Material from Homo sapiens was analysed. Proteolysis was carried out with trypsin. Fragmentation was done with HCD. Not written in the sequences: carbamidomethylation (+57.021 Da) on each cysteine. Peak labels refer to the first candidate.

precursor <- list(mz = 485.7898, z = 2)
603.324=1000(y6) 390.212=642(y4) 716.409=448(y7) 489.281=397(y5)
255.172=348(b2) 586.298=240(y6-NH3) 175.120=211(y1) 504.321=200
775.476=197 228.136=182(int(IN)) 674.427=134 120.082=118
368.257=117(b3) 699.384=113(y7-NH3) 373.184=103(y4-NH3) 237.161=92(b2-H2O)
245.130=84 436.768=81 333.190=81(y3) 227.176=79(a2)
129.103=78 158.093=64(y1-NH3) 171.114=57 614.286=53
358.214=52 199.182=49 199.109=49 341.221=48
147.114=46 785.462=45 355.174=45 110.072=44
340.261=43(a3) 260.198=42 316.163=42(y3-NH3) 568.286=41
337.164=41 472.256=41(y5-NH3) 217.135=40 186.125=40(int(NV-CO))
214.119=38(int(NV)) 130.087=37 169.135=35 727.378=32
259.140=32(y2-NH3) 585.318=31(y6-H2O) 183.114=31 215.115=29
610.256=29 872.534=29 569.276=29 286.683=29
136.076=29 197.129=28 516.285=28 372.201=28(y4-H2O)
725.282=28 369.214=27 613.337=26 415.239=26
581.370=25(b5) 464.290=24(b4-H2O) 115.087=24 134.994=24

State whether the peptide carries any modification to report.
Yes. The peptide carries the following: acetylation on the N-terminus.

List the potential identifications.
[Acetyl]-IVINVGGTR - 0.99